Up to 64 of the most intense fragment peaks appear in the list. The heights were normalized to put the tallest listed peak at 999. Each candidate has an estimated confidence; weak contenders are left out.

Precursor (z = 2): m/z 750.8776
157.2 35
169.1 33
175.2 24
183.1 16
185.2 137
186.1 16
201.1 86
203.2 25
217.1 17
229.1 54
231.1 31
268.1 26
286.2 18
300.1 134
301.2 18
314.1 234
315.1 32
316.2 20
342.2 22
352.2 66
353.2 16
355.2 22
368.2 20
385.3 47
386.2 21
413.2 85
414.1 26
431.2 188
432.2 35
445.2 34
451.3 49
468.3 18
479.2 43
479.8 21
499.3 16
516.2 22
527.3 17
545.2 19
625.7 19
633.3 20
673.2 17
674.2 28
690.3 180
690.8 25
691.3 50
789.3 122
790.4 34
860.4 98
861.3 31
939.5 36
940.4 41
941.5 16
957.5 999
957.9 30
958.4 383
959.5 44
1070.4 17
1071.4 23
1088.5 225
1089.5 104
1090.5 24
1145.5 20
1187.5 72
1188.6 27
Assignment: IAEVMPAVGSDQQR
Estimated probability: 99%
Other possibilities: n/a
Mods: none; Formula: C62H105N19O22S; Calculated mass: 1499.7402 Da; Precursor error: +0.3 ppm; Matched intensity: 64%; Backbone bonds with an ion: 10 of 13; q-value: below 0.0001; From protein: N-acyl-D-glucosamine 2-epimerase (Tery_5018, Q10UZ4); Measured neutral mass: 1499.741 Da; Order not shown by the fragments: I1-A2, S10-D11
Identified fragments:
957.5 → y_9
314.1 → b_3
1088.5 → y_10
431.2 → y_3
690.3 → y_6
185.2 → b_2
789.3 → y_7
1089.5 → y_10 isotope
860.4 → y_8
413.2 → b_4
1187.5 → y_11
385.3 → a_4
479.2 → y_9 2+
940.4 → y_9-NH3
939.5 → y_9-H2O
432.2 → y_3 isotope
790.4 → y_7 isotope
861.3 → y_8 isotope
1188.6 → y_11 isotope
175.2 → y_1
1071.4 → y_10-NH3
516.2 → a_5
633.3 → y_5
941.5 → y_9-NH3 isotope

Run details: Species of origin: Trichodesmium erythraeum IMS101. The sample: strain: IMS101. Digestion was done with trypsin. Instrument: Orbitrap Fusion. MS2 resolution: low (0.5 m/z tolerance).